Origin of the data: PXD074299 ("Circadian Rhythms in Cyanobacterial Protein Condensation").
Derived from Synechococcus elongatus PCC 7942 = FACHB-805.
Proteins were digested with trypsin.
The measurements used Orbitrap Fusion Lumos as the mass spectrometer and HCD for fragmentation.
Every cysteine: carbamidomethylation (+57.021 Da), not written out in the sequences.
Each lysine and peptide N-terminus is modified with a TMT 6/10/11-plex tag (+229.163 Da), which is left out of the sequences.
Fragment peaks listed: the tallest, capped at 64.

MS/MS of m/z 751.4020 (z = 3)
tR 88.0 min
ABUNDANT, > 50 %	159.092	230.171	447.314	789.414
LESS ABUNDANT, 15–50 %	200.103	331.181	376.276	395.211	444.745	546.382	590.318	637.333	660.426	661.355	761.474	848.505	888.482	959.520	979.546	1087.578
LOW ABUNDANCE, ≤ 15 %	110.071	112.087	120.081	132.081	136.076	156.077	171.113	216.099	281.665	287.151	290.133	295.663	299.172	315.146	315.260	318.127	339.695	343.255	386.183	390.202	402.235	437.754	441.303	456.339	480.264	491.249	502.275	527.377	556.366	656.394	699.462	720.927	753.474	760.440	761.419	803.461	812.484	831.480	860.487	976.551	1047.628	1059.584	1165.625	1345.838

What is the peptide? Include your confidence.
CTVAQVAQWMSTNVAK, 99%

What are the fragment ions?
Imm-W (159.092); VA internal (171.113); AQ internal (200.103); TN internal (216.099); intact tag (230.171); QW-CO internal (287.151); WM-CO internal (290.133); VAQ internal (299.172); QW internal (315.146); WM internal (318.127); y1 (376.276); AQW internal (386.183); b1 (390.202); y2 (447.314); b2 (491.249); y3 (546.382); b3 (590.318); y4 (660.426); b4 (661.355); a5 (761.419); y5 (761.474); b5 (789.414); y6-NH3 (831.480); y6 (848.505); a6 (860.487); b6 (888.482); b7 (959.520); y7 (979.546); a8 (1059.584); b8 (1087.578); y8 (1165.625)

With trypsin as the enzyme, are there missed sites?
It has none.